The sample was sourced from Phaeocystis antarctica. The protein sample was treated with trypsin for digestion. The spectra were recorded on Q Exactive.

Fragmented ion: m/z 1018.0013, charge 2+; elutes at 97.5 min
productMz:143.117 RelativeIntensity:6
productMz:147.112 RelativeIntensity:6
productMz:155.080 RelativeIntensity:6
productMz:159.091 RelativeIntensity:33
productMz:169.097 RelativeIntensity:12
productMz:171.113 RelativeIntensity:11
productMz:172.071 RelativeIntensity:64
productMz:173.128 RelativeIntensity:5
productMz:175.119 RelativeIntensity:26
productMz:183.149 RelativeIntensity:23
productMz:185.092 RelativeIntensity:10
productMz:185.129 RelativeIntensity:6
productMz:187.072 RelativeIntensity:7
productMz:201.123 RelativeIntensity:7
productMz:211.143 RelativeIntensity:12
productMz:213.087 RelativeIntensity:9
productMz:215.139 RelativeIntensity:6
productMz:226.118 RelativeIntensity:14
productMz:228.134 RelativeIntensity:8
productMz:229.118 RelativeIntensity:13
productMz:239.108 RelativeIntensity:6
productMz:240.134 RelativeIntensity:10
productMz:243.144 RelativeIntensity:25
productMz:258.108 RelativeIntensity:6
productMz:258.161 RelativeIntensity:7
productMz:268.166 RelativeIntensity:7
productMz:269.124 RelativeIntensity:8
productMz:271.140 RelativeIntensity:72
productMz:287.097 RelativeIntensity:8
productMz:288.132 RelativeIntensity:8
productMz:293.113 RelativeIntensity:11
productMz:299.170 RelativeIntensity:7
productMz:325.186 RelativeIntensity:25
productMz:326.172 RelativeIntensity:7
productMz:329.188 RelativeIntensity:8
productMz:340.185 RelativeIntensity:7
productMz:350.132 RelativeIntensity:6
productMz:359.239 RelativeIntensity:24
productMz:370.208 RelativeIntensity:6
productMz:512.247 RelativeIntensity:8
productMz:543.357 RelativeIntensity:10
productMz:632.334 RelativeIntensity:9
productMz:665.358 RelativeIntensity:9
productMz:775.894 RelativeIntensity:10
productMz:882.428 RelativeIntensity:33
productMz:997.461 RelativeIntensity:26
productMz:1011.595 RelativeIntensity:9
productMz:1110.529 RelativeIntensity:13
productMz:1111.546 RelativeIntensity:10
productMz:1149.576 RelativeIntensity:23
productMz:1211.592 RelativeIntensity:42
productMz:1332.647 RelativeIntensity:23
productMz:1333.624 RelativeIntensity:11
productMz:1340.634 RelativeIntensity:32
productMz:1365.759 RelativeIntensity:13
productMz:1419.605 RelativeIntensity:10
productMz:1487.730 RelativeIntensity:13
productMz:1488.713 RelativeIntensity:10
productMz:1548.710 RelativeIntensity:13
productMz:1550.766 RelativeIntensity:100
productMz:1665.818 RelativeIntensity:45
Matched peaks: 175.12 = y_1+ | 359.24 = y_3+ | 632.33 = y_6+ | 882.43 = y_8+ | 997.46 = y_9+ | 1110.53 = y_10+ | 1211.59 = y_11+ | 1340.63 = y_12+ | 1550.77 = y_14+ | 775.89 = y_14++ | 1665.82 = y_15+ | 172.07 = b_2+ | 271.14 = b_3+ | 370.21 = b_4+ | 243.14 = a_3+ | 183.15 = int PL-CO | 185.09 = int DP-CO | 185.13 = int AL | 187.07 = int DA | 201.12 = int LD-CO | 211.14 = int PL | 213.09 = int DP | 215.14 = int TL | 229.12 = int LD | 326.17 = int DPL | 340.19 = int PLE
Likeliest peptide: GNVVDPLETLDSYGTDALR, very strong
Mass error: -1.2 ppm; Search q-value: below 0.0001; Order taken from the database: G1-N2, P6-L7, S12-Y13, G14-D16, A17-L18